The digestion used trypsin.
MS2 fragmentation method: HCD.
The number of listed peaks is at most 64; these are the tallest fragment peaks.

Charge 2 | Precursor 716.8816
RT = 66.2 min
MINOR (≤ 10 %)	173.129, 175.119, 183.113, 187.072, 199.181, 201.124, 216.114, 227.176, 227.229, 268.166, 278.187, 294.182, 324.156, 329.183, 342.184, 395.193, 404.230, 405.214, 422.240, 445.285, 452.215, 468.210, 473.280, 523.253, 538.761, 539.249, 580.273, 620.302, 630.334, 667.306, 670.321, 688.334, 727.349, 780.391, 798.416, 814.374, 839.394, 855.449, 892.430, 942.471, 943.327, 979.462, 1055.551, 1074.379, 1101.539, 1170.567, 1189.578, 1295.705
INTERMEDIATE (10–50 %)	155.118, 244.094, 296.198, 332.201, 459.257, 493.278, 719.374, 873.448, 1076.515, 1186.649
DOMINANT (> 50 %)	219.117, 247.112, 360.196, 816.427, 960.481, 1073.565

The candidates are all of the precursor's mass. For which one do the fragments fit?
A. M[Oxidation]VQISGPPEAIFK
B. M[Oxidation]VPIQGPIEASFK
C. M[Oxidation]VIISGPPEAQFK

The peptide is M[Oxidation]VIISGPPEAQFK (C).

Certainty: firm, 99%
Fragment annotation: y2 (294.18), y3 (422.24), y4 (493.28), y6 (719.37), y7 (816.43), y8 (873.45), y9 (960.48), y10 (1073.57), y11 (1186.65), b2 (247.11), b3 (360.20), b4 (473.28), y3-H2O (404.23), y3-NH3 (405.21), y7-H2O (798.42), y9-H2O (942.47), y10-H2O (1055.55), b2-CH4SO (183.11), b3-CH4SO (296.20), b3-H2O (342.18), a2 (219.12), a3 (332.20), a4 (445.29), int IS-CO (173.13), int II-CO (199.18), int IS (201.12), int II (227.18), int PPE (324.16), int PPEA (395.19), int PPEAQ (523.25), int PPEAQF (670.32)